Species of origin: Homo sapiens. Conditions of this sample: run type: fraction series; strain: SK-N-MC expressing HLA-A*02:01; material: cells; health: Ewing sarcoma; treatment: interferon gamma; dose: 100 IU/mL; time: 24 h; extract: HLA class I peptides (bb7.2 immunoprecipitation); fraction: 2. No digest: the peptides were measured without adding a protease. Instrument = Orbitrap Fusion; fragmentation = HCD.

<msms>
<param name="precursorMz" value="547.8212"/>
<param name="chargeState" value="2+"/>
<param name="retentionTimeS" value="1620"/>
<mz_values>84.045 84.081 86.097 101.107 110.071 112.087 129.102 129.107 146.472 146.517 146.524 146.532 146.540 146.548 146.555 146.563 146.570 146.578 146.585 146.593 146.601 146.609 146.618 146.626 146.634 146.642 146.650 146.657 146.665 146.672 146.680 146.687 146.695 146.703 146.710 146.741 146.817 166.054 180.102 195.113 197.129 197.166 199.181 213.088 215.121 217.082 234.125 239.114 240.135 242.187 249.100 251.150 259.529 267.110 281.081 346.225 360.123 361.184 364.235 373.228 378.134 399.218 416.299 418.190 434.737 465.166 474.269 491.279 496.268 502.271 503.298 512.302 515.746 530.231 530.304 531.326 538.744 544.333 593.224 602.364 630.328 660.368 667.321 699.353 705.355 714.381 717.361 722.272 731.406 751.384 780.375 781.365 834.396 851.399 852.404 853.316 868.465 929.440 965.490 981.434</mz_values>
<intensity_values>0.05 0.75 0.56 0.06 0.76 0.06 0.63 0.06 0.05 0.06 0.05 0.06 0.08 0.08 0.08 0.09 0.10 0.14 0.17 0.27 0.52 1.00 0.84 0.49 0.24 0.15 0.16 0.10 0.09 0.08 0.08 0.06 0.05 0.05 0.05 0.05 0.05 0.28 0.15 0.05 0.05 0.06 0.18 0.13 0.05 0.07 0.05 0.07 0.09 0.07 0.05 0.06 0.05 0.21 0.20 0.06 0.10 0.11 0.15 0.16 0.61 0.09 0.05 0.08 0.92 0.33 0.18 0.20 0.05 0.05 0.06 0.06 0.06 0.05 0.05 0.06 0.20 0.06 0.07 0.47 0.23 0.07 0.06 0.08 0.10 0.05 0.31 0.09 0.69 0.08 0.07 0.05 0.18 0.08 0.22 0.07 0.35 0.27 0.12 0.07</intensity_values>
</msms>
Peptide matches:
1) LLHEKIRDA - 99%
Formula: C48H83N15O14 | Calculated monoisotopic mass: 1093.6244 Da | Error: +3.2 ppm | Bond coverage: 7 of 8 | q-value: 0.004 | Protein match: ATP-binding cassette sub-family E member 1 (ABCE1, P61221) | Protein positions: 427-435 | Protein's organism: Homo sapiens | Order not fixed by the main ion series: R7-D8
Matched peaks: 84.045 imm. E-H2O | 84.081 imm. K-NH3 | 86.097 imm. L/I | 101.107 imm. K | 110.071 imm. H | 112.087 imm. R-NH3 | 199.181 a2 | 346.225 b3-H2O | 361.184 y3 | 364.235 b3 | 434.737 y7^2 | 474.269 y4 | 491.279 y8^2 | 503.298 b8^2 | 602.364 y5 | 714.381 y6-NH3 | 731.406 y6 | 868.465 y7
Probable second peptide in the scan: KIMEQSPDM(ox) (2+, m/z 547.75): 166.054 y1 | 242.187 b2 | 281.081 y2 | 373.228 b3 | 378.134 y3 | 465.166 y4 | 502.271 b4 | 593.224 y5 | 630.328 b5 | 717.361 b6 | 722.272 y6 | 929.440 b8